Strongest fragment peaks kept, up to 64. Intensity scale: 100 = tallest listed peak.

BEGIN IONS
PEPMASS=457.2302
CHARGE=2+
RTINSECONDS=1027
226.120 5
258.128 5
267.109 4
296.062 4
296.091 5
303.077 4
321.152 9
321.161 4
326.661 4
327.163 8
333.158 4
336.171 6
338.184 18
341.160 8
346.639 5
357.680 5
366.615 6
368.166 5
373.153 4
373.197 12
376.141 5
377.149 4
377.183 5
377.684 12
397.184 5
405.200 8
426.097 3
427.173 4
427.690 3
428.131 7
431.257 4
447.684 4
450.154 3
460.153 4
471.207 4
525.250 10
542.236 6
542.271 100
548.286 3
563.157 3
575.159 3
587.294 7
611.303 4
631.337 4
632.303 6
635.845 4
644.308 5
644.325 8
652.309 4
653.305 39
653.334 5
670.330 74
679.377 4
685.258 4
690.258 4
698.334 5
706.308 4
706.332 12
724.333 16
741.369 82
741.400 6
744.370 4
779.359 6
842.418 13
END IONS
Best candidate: ATAQGFYR
Certainty: very strong, 99%
Could also be: n/a
Chemical formula: C41H60N12O12
Calculated monoisotopic mass: 912.4454 Da
Precursor mass error: +0.5 ppm
Matched intensity: 57%
Protein: Polyprenyl-phosphate beta-D-glucosyltransferase (CCNA_02983, A0A0H3CC09)
Position in protein: 153-160
Precursor neutral mass: 912.446 Da
Explained peaks:
| m/z | ion |
|---|---|
| 338.184 | y2 +YR |
| 542.271 | y4 +GF |
| 670.330 | y5 +Q |
| 741.369 | y6 +A |
| 842.418 | y7 +T |
| 321.152 | y2-NH3 |
| 525.250 | y4-NH3 |
| 653.305 | y5-NH3 |
| 724.333 | y6-NH3 |
| 226.120 | b3-H2O |
| 333.158 | QGF internal |

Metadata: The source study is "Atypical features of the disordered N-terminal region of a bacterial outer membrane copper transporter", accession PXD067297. Origin (species): Caulobacter vibrioides NA1000. Sample conditions: strain: NA1000; medium: PYE. Protease used: trypsin. The instrument used was timsTOF Pro.